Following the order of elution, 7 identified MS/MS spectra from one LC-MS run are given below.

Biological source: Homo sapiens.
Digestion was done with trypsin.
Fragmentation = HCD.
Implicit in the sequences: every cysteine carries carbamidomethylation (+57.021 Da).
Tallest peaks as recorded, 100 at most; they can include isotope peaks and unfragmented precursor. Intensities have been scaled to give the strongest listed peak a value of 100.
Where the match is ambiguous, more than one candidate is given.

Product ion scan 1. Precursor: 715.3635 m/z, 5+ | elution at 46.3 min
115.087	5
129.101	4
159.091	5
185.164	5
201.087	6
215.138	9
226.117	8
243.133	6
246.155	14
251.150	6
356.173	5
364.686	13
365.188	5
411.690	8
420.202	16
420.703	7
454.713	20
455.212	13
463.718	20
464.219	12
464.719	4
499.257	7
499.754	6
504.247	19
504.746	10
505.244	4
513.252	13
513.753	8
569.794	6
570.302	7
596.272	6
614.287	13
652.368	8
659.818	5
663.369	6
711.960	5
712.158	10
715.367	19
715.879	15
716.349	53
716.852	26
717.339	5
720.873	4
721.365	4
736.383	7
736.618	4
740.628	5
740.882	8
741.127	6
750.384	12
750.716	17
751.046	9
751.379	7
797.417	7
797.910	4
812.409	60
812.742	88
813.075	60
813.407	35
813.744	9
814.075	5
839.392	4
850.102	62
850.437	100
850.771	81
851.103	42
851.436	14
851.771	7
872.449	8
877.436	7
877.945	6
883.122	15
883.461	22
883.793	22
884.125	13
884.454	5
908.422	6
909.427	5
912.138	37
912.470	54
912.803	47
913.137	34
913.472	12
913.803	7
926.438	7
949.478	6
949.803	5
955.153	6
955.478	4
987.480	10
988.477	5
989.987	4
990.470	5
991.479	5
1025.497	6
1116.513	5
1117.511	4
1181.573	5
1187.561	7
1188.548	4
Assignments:
m/z 246.155: y2 +AR
m/z 872.449: y8
m/z 663.369: y12++
m/z 720.873: y13++ +D
m/z 877.436: y16++ +PSE
m/z 989.987: y18++ +PQ
m/z 750.384: y20+++ +NR
m/z 812.409: y21+++ +W
m/z 850.102: y22+++ +L
m/z 883.122: y23+++ +V
m/z 912.138: y24+++ +S
m/z 614.287: b6
m/z 356.173: b7++ +P
m/z 839.392: b8 +Q
m/z 420.202: b8++
m/z 926.438: b9 +S
m/z 463.718: b9++
m/z 1025.497: b10 +V
m/z 513.252: b10++
m/z 569.794: b11++ +L
m/z 596.272: b6-H2O
m/z 411.690: b8-NH3++
m/z 908.422: b9-H2O
m/z 454.713: b9-H2O++
m/z 504.247: b10-H2O++
m/z 711.960: parent-NH3^5
m/z 201.087: internal-AE
m/z 226.117: internal-PQ
m/z 159.091: immonium W
m/z 420.703: b8++ 13C
m/z 455.212: b9-H2O++ 13C
m/z 464.219: b9++ 13C
m/z 464.719: b9++ 13C2
m/z 504.746: b10-H2O++ 13C
m/z 505.244: b10-H2O++ 13C2
m/z 513.753: b10++ 13C
m/z 712.158: parent-NH3^5 13C
m/z 750.716: y20+++ 13C
m/z 751.046: y20+++ 13C2
m/z 751.379: y20+++ 13C3
m/z 812.742: y21+++ 13C
m/z 813.075: y21+++ 13C2
m/z 813.407: y21+++ 13C3
m/z 850.437: y22+++ 13C
m/z 850.771: y22+++ 13C2
m/z 851.103: y22+++ 13C3
m/z 877.945: y16++ 13C
m/z 883.461: y23+++ 13C
m/z 883.793: y23+++ 13C2
m/z 884.125: y23+++ 13C3
m/z 909.427: b9-H2O 13C
m/z 912.470: y24+++ 13C
m/z 912.803: y24+++ 13C2
m/z 913.137: y24+++ 13C3
Match: KSHSSSPQSVLWNRPQPSEDRLPSQQGLAEAR
Conf.: 99%
Other contenders: none found
Molecular formula: C151H242N50O51 | Share of listed intensity explained: 75% | Protein: Phosphatidylinositol-3,5-bisphosphate 3-phosphatase MTMR14 (MTMR14, Q8NCE2) | Location: 480-511 | Residues the ladder does not order: K1-S6, N13-R14, P15-Q16, P17-E19, R21-S24, Q25-E30, A31-R32

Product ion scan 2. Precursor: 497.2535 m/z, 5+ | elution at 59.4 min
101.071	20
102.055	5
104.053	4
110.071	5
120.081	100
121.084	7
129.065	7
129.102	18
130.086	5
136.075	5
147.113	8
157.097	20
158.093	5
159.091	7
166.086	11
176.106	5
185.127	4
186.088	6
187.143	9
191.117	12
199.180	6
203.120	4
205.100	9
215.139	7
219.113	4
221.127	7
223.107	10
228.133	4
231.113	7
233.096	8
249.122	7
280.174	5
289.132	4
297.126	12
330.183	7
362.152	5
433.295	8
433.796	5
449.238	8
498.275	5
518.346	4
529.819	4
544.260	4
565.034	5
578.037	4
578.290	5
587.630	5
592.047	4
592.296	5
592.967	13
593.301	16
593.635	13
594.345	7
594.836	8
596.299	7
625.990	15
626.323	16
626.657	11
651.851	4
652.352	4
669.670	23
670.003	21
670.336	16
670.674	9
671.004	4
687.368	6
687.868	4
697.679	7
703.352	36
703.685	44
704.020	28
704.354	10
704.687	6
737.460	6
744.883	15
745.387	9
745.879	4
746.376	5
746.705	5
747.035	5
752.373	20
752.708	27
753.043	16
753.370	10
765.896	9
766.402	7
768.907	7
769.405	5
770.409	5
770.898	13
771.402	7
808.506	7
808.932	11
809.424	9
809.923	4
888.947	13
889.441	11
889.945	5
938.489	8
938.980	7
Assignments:
m/z 147.113: y1 +K
m/z 529.819: y9++
m/z 594.345: y10++ +E
m/z 651.851: y11++ +D
m/z 687.368: y12++ +A
m/z 744.883: y13++ +D
m/z 808.932: y14++ +K
m/z 888.947: y15++ +C
m/z 592.967: y15+++
m/z 938.489: y16++ +V
m/z 625.990: y16+++
m/z 669.670: y17+++ +M
m/z 703.352: y18+++ +T
m/z 752.373: y19+++ +F
m/z 157.097: b2 +VG
m/z 228.133: b3 +A
m/z 130.086: y1-NH3
m/z 129.102: a2
m/z 129.065: internal-GA
m/z 191.117: internal-AF-CO
m/z 205.100: internal-TM-CO
m/z 219.113: internal-AF
m/z 221.127: internal-FT-CO
m/z 231.113: internal-FT-H2O
m/z 233.096: internal-TM
m/z 249.122: internal-FT
m/z 289.132: internal-CK
m/z 101.071: immonium Q
m/z 102.055: immonium E
m/z 104.053: immonium M
m/z 120.081: immonium F
m/z 121.084: immonium F 13C
m/z 593.301: y15+++ 13C
m/z 593.635: y15+++ 13C2
m/z 626.323: y16+++ 13C
m/z 626.657: y16+++ 13C2
m/z 652.352: y11++ 13C
m/z 670.003: y17+++ 13C
m/z 670.336: y17+++ 13C2
m/z 670.674: y17+++ 13C3
m/z 687.868: y12++ 13C
m/z 703.685: y18+++ 13C
m/z 704.020: y18+++ 13C2
m/z 704.354: y18+++ 13C3
m/z 745.387: y13++ 13C
m/z 752.708: y19+++ 13C
m/z 753.043: y19+++ 13C2
m/z 889.441: y15++ 13C
m/z 889.945: y15++ 13C2
Match: VGAFTMVCKDADEAKRVESQLK
Conf.: 99%
Other contenders: none found
Molecular formula: C105H176N30O35S2 | Share of listed intensity explained: 68% | Protein: Aspartate aminotransferase, mitochondrial (GOT2, P00505) | Location: 288-309 | Residues the ladder does not order: V1-G2, A14-L21

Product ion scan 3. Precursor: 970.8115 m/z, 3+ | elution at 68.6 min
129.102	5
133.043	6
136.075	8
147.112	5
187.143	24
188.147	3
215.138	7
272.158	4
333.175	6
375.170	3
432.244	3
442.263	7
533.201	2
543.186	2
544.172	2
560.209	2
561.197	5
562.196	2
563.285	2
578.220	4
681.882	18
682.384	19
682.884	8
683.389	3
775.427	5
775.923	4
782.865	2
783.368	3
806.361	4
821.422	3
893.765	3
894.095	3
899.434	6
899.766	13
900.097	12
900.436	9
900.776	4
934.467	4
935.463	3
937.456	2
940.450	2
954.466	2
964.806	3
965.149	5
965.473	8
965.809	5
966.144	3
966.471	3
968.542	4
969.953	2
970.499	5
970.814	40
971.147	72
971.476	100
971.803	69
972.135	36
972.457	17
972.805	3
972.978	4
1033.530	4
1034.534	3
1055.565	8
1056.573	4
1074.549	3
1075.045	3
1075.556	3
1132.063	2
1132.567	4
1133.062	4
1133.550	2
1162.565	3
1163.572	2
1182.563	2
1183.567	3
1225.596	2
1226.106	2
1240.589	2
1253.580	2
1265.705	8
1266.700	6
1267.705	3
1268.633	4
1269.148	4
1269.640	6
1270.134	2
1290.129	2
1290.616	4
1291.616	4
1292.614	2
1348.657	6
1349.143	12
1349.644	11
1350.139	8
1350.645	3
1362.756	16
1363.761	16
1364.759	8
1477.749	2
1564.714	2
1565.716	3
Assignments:
m/z 147.112: y1 +K
m/z 333.175: y3 +GE
m/z 432.244: y4 +V
m/z 563.285: y5 +M
m/z 806.361: y7 +NE
m/z 934.467: y8 +K
m/z 1033.530: y9 +V
m/z 1162.565: y10 +E
m/z 1291.616: y11 +E
m/z 1564.714: y13 +SW
m/z 782.865: y13++
m/z 1074.549: y18++
m/z 1132.063: y19++ +D
m/z 1268.633: y22++ +SSV
m/z 1348.657: y23++ +C
m/z 899.434: y23+++
m/z 215.138: b2 +TI
m/z 375.170: b3 +C
m/z 129.102: y1-H2O
m/z 187.143: a2
m/z 964.806: parent-H2O+++
m/z 970.814: parent+++
m/z 133.043: immonium C(cam)
m/z 188.147: a2 13C
m/z 783.368: y13++ 13C
m/z 899.766: y23+++ 13C
m/z 900.097: y23+++ 13C2
m/z 900.436: y23+++ 13C3
m/z 935.463: y8 13C
m/z 965.149: parent-H2O+++ 13C
m/z 971.147: parent+++ 13C
m/z 971.476: parent+++ 13C2
m/z 971.803: parent+++ 13C3
m/z 1034.534: y9 13C
m/z 1075.045: y18++ 13C
m/z 1075.556: y18++ 13C2
m/z 1132.567: y19++ 13C
m/z 1133.062: y19++ 13C2
m/z 1163.572: y10 13C
m/z 1292.614: y11 13C
m/z 1565.716: y13 13C
Match: TICSSVDKLDKVSWEEVKNEMVGEK
Conf.: 99%
Other contenders: none found
Molecular formula: C124H204N32O44S2 | Share of listed intensity explained: 57% | Protein: Histidine--tRNA ligase, cytoplasmic (HARS1, P12081) | Location: 233-257 | Residues the ladder does not order: T1-I2, S4-V6, K8-V12, S13-W14, N19-E20, G23-E24

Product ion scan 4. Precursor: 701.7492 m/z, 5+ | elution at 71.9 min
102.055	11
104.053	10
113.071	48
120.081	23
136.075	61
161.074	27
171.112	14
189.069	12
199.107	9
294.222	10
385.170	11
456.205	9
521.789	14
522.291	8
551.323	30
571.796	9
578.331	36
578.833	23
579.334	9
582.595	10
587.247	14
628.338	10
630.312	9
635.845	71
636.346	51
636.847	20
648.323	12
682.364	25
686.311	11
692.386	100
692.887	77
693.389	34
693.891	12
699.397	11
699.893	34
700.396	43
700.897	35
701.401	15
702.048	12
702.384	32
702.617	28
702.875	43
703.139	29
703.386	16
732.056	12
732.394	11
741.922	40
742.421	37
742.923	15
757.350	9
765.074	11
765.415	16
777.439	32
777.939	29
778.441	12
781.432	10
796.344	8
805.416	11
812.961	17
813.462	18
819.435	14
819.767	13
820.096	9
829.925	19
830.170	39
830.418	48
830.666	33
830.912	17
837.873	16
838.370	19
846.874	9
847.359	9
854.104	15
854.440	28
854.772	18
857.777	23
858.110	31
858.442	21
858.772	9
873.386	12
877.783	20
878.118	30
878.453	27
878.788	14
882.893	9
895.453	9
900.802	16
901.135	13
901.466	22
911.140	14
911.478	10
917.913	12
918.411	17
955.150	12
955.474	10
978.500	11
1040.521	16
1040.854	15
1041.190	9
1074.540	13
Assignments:
m/z 521.789: y9++
m/z 578.331: y10++ +L
m/z 635.845: y11++ +D
m/z 692.386: y12++ +I
m/z 741.922: y13++ +V
m/z 777.439: y14++ +A
m/z 812.961: y15++ +A
m/z 854.104: y23+++
m/z 877.783: y24+++ +A
m/z 189.069: b2 +GM
m/z 161.074: a2
m/z 385.170: internal-PTGE
m/z 456.205: internal-PTGEA
m/z 587.247: internal-PTGEAM
m/z 102.055: immonium E
m/z 104.053: immonium M
m/z 120.081: immonium F
m/z 522.291: y9++ 13C
m/z 578.833: y10++ 13C
m/z 579.334: y10++ 13C2
m/z 636.346: y11++ 13C
m/z 636.847: y11++ 13C2
m/z 692.887: y12++ 13C
m/z 693.389: y12++ 13C2
m/z 693.891: y12++ 13C3
m/z 742.421: y13++ 13C
m/z 742.923: y13++ 13C2
m/z 777.939: y14++ 13C
m/z 778.441: y14++ 13C2
m/z 813.462: y15++ 13C
m/z 854.440: y23+++ 13C
m/z 854.772: y23+++ 13C2
m/z 878.118: y24+++ 13C
m/z 878.453: y24+++ 13C2
m/z 878.788: y24+++ 13C3
Match: GMPTGEAMVAFESRDEATAAVIDLNDRPIGSRK
Conf.: 90%
Other contenders: none found
Molecular formula: C147H242N44O51S2 | Share of listed intensity explained: 44% | Protein: RNA-binding protein 12 (RBM12, Q9NTZ6) | Location: 894-926 | Residues the ladder does not order: G1-M2, P3-V9, F11-T18, N25-K33

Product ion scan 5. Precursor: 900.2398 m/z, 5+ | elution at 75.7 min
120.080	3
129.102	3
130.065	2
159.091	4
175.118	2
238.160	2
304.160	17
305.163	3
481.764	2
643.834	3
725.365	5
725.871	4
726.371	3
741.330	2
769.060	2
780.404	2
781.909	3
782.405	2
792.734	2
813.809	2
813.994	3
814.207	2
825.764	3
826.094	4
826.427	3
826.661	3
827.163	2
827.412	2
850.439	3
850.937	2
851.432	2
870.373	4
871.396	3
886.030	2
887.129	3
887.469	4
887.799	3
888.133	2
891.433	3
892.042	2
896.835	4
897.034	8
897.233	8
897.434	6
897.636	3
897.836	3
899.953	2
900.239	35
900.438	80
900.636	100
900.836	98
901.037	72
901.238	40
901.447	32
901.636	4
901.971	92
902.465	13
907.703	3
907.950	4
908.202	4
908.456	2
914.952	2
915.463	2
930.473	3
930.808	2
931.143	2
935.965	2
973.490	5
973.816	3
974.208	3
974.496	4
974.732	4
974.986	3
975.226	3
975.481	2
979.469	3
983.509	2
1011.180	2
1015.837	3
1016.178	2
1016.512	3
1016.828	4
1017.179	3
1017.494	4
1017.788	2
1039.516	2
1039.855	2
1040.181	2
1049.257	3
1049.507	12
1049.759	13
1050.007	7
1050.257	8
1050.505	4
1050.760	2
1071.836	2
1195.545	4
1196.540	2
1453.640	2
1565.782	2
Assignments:
m/z 175.118: y1 +R
m/z 304.160: y2 +E
m/z 643.834: y11++
m/z 725.365: y12++ +Y
m/z 781.909: y13++ +I
m/z 850.439: y14++ +H
m/z 914.952: y15++ +E
m/z 979.469: y16++ +E
m/z 887.129: y23+++
m/z 1015.837: y26+++ +QEE
m/z 1039.516: y27+++ +A
m/z 741.330: b7
m/z 870.373: b8 +E
m/z 1195.545: b11 +PLD
m/z 1016.828: b27+++
m/z 896.835: parent-NH3^5
m/z 900.239: parent^5
m/z 120.080: immonium F
m/z 159.091: immonium W
m/z 305.163: y2 13C
m/z 725.871: y12++ 13C
m/z 726.371: y12++ 13C2
m/z 782.405: y13++ 13C
m/z 850.937: y14++ 13C
m/z 851.432: y14++ 13C2
m/z 887.469: y23+++ 13C
m/z 887.799: y23+++ 13C2
m/z 888.133: y23+++ 13C3
m/z 897.034: parent-NH3^5 13C
m/z 897.233: parent-NH3^5 13C2
m/z 897.434: parent-NH3^5 13C3
m/z 900.438: parent^5 13C
m/z 900.636: parent^5 13C2
m/z 900.836: parent^5 13C3
m/z 1016.178: y26+++ 13C
m/z 1016.512: y26+++ 13C2
m/z 1039.855: y27+++ 13C
m/z 1040.181: y27+++ 13C2
m/z 1196.540: b11 13C
Match: FGNDGLHEPLDWAQEEGKVAAFKEEHIYPTIIGTERDER
Conf.: 90%
Other contenders: none found
Molecular formula: C200H298N54O65 | Share of listed intensity explained: 51% | Protein: Pseudouridylate synthase 1 homolog (PUS1, Q9Y606) | Location: 347-385 | Residues the ladder does not order: F1-H7, P9-D11, Q14-E16, G17-K23, P29-D37

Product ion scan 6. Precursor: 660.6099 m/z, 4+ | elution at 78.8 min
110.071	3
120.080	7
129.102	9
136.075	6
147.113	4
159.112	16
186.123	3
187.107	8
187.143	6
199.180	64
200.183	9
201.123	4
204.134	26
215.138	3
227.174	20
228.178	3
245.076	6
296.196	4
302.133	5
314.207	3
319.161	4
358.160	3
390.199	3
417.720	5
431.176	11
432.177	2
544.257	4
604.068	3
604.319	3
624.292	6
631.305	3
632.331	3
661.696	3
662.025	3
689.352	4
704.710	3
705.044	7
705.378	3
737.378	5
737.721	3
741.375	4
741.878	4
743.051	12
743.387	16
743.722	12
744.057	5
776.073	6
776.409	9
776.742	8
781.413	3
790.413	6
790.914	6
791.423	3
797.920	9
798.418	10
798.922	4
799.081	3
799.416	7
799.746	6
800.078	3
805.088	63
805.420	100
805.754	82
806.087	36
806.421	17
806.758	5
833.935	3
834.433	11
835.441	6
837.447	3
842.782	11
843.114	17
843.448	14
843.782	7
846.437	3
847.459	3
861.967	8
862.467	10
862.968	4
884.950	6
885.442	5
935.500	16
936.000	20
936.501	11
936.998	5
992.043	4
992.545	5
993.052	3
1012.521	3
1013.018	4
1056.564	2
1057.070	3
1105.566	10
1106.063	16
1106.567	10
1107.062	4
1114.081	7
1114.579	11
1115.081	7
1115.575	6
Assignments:
m/z 147.113: y1 +K
m/z 204.134: y2 +G
m/z 319.161: y3 +D
m/z 390.199: y4 +A
m/z 624.292: y6 +SF
m/z 737.378: y7 +L
m/z 834.433: y8 +P
m/z 417.720: y8++
m/z 741.375: y14++
m/z 797.920: y15++ +I
m/z 861.967: y16++ +K
m/z 935.500: y17++ +F
m/z 992.043: y18++ +I
m/z 1056.564: y19++ +E
m/z 704.710: y19+++
m/z 1114.081: y20++ +D
m/z 743.051: y20+++
m/z 776.073: y21+++ +V
m/z 805.088: y22+++ +S
m/z 604.068: y22++++
m/z 842.782: y23+++ +I
m/z 227.174: b2 +II
m/z 314.207: b3 +S
m/z 129.102: y1-H2O
m/z 186.123: y2-H2O
m/z 187.107: y2-NH3
m/z 302.133: y3-NH3
m/z 1105.566: y20-NH3++
m/z 296.196: b3-H2O
m/z 199.180: a2
m/z 201.123: internal-IS
m/z 245.076: internal-DE
m/z 358.160: internal-DEI
m/z 431.176: internal-SVDE
m/z 631.305: internal-PLSFAD
m/z 110.071: immonium H
m/z 120.080: immonium F
m/z 200.183: a2 13C
m/z 228.178: b2 13C
m/z 432.177: internal-SVDE 13C
m/z 604.319: y22++++ 13C
m/z 705.044: y19+++ 13C
m/z 705.378: y19+++ 13C2
m/z 741.878: y14++ 13C
m/z 743.387: y20+++ 13C
m/z 743.722: y20+++ 13C2
m/z 744.057: y20+++ 13C3
m/z 776.409: y21+++ 13C
m/z 776.742: y21+++ 13C2
m/z 798.418: y15++ 13C
m/z 798.922: y15++ 13C2
m/z 805.420: y22+++ 13C
m/z 805.754: y22+++ 13C2
m/z 806.087: y22+++ 13C3
m/z 835.441: y8 13C
m/z 843.114: y23+++ 13C
m/z 843.448: y23+++ 13C2
m/z 843.782: y23+++ 13C3
m/z 862.467: y16++ 13C
m/z 862.968: y16++ 13C2
m/z 936.000: y17++ 13C
m/z 936.501: y17++ 13C2
m/z 936.998: y17++ 13C3
m/z 992.545: y18++ 13C
m/z 993.052: y18++ 13C2
m/z 1057.070: y19++ 13C
m/z 1106.063: y20-NH3++ 13C
m/z 1106.567: y20-NH3++ 13C2
m/z 1107.062: y20-NH3++ 13C3
m/z 1114.579: y20++ 13C
m/z 1115.081: y20++ 13C2
m/z 1115.575: y20++ 13C3
Match: IISVDEIFKIERPGAHPLSFADGK
Conf.: 99%
Other contenders: none found
Molecular formula: C121H191N31O35 | Share of listed intensity explained: 86% | Protein: E3 ubiquitin-protein ligase UHRF2 (UHRF2, Q96PU4) | Location: 299-322 | Residues the ladder does not order: E11-H16, S19-F20

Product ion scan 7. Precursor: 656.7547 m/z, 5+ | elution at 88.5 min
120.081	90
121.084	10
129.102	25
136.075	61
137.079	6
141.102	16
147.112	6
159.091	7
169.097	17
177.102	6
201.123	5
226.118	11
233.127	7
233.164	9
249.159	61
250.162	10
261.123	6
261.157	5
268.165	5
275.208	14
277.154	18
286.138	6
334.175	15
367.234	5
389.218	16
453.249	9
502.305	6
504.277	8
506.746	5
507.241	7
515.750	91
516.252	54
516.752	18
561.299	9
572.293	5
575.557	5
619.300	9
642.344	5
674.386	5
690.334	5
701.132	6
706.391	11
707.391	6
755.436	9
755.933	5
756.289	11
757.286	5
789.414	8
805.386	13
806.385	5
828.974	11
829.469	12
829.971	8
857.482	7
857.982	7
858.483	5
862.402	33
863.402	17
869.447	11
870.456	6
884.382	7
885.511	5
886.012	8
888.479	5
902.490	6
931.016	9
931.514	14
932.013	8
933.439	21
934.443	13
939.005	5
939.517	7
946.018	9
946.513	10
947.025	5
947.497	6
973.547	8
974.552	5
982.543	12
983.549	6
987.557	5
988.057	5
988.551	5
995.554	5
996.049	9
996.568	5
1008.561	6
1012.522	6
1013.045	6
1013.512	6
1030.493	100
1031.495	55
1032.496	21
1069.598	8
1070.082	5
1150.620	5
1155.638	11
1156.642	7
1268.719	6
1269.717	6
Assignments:
m/z 147.112: y1 +K
m/z 275.208: y2 +K
m/z 504.277: y4 +ND
m/z 619.300: y5 +D
m/z 805.386: y6 +W
m/z 862.402: y7 +G
m/z 933.439: y8 +A
m/z 1030.493: y9 +P
m/z 515.750: y9++
m/z 572.293: y10++ +I
m/z 277.154: b2 +LY
m/z 334.175: b3 +G
m/z 869.447: b7
m/z 982.543: b8 +I
m/z 1150.620: b10 +PA
m/z 946.018: b17++
m/z 995.554: b18++ +V
m/z 129.102: y1-H2O
m/z 506.746: y9-H2O++
m/z 507.241: y9-NH3++
m/z 249.159: a2
m/z 141.102: internal-PA-CO
m/z 169.097: internal-PA
m/z 226.118: internal-PAG
m/z 233.127: internal-PY-CO
m/z 233.164: internal-FI-CO
m/z 261.123: internal-PY
m/z 261.157: internal-FI
m/z 268.165: internal-PAV
m/z 286.138: internal-DAV
m/z 367.234: internal-PAVV
m/z 389.218: internal-PYK
m/z 502.305: internal-PYKI
m/z 120.081: immonium F
m/z 136.075: immonium Y
m/z 159.091: immonium W
m/z 121.084: immonium F 13C
m/z 137.079: immonium Y 13C
m/z 250.162: a2 13C
m/z 516.252: y9++ 13C
m/z 516.752: y9++ 13C2
m/z 806.385: y6 13C
m/z 863.402: y7 13C
m/z 870.456: b7 13C
m/z 934.443: y8 13C
m/z 946.513: b17++ 13C
m/z 983.549: b8 13C
m/z 996.049: b18++ 13C
m/z 1031.495: y9 13C
m/z 1032.496: y9 13C2
Match: LYGFPYKIPAVVVEKDAVFIPAGWDNDKK
Conf.: 99%
Other contenders: none found
Molecular formula: C158H235N35O41 | Share of listed intensity explained: 74% | Protein: Cytoplasmic dynein 1 light intermediate chain 1 (DYNC1LI1, Q9Y6G9) | Location: 304-332 | Residues the ladder does not order: L1-Y2, F4-K7, P9-A10, V11-A17, N26-D27